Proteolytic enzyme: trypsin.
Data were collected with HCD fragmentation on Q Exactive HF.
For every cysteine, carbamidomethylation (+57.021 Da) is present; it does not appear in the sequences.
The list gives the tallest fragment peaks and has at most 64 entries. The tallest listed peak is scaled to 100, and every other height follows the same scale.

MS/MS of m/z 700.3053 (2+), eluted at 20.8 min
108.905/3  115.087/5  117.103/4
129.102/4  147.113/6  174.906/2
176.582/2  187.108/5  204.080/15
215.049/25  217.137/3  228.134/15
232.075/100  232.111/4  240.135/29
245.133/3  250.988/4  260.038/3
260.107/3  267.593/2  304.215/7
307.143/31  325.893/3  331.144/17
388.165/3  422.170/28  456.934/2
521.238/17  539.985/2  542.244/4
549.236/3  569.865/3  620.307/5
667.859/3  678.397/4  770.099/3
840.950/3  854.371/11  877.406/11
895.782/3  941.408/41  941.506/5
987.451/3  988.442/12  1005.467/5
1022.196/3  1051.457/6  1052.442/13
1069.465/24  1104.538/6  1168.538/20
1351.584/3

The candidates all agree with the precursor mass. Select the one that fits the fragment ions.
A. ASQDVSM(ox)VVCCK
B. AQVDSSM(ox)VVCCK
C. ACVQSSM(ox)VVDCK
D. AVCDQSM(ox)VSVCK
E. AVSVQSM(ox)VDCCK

C fits best. b and y ion matches: 2 for A, 2 for B, 11 for C, 4 for D and 2 for E.

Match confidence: confident, 99%
Assigned peaks: {"129.10": "y1-H2O+", "147.11": "y1+", "204.08": "a2+", "228.13": "VQ internal", "232.08": "b2+", "232.11": "CV-CO internal", "260.11": "CV internal", "307.14": "y2+", "331.14": "b3+", "388.17": "CVQ internal", "422.17": "y3+", "521.24": "y4+", "620.31": "y5+", "854.37": "y7+", "877.41": "y8-CH4SO+", "941.41": "y8+", "1005.47": "y9-CH4SO+", "1051.46": "y9-H2O+", "1052.44": "y9-NH3+", "1069.47": "y9+", "1104.54": "y10-CH4SO+", "1168.54": "y10+"}